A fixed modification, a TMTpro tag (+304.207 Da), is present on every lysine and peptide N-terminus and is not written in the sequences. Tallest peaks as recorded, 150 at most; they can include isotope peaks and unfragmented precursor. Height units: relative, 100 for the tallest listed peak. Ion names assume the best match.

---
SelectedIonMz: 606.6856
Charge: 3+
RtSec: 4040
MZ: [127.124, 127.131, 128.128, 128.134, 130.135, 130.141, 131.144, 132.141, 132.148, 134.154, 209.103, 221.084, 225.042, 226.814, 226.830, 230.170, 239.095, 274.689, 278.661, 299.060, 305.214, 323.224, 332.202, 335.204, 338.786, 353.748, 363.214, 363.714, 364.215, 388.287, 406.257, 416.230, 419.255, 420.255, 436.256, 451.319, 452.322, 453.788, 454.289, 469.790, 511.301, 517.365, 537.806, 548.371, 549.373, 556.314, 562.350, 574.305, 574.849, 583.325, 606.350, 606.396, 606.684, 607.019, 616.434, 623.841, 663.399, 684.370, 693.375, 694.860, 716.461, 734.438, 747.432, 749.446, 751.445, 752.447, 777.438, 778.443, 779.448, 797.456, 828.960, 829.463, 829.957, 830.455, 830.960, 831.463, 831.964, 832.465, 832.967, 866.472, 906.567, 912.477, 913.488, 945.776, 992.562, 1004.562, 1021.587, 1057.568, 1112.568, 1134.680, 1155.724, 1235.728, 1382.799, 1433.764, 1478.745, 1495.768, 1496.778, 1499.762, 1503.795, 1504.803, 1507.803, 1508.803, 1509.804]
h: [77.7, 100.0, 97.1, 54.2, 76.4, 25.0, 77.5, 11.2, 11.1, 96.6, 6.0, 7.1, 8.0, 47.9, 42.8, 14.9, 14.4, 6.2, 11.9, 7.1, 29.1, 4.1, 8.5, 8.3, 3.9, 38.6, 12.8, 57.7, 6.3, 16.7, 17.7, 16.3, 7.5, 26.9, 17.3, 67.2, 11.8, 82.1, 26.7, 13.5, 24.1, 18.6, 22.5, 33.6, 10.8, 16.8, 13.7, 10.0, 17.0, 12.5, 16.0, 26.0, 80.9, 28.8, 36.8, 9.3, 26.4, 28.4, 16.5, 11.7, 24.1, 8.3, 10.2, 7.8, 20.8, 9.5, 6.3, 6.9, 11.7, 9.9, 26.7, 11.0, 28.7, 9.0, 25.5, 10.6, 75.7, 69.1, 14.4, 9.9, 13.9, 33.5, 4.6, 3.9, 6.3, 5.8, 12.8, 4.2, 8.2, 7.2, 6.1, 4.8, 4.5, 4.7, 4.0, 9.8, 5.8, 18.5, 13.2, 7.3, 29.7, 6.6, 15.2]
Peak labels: 451.319 -> y1 +K; 353.748 -> y3^2 +VR; 906.567 -> y5 +AE; 453.788 -> y5^2; 1021.587 -> y6 +N[Deamidated]; 511.301 -> y6^2; 1134.680 -> y7 +I; 1235.728 -> y8 +T; 1382.799 -> y9 +F; 436.256 -> b1 +M; 583.325 -> b2 +F; 684.370 -> b3 +T; 797.456 -> b4 +I; 912.477 -> b5 +N[Deamidated]; 1112.568 -> b7 +AE; 1004.562 -> y6-NH3; 779.448 -> b4-H2O; 606.684 -> prec^3; 305.214 -> cleaved tag; 127.124 -> reporter ion; 127.131 -> reporter ion; 128.128 -> reporter ion; 128.134 -> reporter ion; 130.135 -> reporter ion; 130.141 -> reporter ion; 131.144 -> reporter ion; 132.141 -> reporter ion; 132.148 -> reporter ion; 134.154 -> reporter ion; 452.322 -> y1 13C; 454.289 -> y5^2 13C; 607.019 -> prec^3 13C
Putative peptide: MFTIN[Deamidated]AEVRK (0.99)
Mods: deamidation on N5
Chemical formula: C69[13C]14H138N16[15N]4O22S
Intensity explained: 50%
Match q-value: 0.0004
Measured neutral mass: 1817.035 Da

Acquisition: Protease used: trypsin. Spectrometer: Orbitrap Fusion Lumos.